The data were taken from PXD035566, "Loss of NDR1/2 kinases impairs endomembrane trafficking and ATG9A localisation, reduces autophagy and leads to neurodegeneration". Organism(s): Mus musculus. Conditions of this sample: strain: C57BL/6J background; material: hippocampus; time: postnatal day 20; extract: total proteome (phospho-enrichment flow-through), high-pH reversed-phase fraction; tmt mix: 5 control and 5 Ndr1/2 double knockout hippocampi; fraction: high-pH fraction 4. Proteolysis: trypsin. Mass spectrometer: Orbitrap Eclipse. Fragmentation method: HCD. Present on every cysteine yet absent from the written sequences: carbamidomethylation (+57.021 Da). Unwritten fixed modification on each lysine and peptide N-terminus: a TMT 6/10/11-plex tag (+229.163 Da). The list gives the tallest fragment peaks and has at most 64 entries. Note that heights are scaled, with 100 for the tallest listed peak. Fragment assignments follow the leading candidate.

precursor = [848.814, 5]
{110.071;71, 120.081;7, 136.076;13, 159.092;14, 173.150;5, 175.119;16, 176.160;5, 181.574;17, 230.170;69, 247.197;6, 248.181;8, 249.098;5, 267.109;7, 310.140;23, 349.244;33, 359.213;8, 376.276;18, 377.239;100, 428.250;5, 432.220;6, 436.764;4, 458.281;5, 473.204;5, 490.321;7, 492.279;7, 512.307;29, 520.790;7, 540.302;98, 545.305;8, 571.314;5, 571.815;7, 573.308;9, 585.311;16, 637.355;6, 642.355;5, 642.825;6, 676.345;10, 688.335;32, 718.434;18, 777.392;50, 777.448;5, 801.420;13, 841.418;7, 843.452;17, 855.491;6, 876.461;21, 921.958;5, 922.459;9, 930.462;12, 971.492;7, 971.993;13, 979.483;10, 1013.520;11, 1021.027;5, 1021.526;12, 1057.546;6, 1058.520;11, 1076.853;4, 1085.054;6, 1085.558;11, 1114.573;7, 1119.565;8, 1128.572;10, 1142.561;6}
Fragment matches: y1 +R at 175.119, y3 +QE at 432.220, y4 +L at 545.305, y5 +M at 676.345, y6 +T at 777.392, y7 +V at 876.461, y8 +H at 1013.520, y9 +E at 1142.561, b1 +E at 359.213, b2 +V at 458.281, b3 +D at 573.308, b4 +D at 688.335, b5 +L at 801.420, b6 +E at 930.462, b7 +Q at 1058.520, b13²⁺ at 921.958, b14²⁺ +V at 971.492, b15²⁺ +V at 1021.027, b17²⁺ +AG at 1085.054, b18²⁺ +S at 1128.572, b20³⁺ +HE at 841.418, b18-H2O²⁺ at 1119.565, imm H at 110.071, imm Y at 136.076, imm W at 159.092, cleaved tag at 230.170, b13²⁺ M+1 at 922.459, b14²⁺ M+1 at 971.993, b15²⁺ M+1 at 1021.526, b17²⁺ M+1 at 1085.558
Best hit: EVDDLEQWIAEREVVAGSHELGQDYEHVTMLQER - 0.99
Modifications: only the fixed ones
Formula: C180[13C]4H284N49[15N]O63S
Explained intensity: 48%
Bond coverage: 21 of 33
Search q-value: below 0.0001
Protein: Spectrin beta chain, non-erythrocytic 1 (Sptbn1, Q62261)
Neutral mass: 4239.034 Da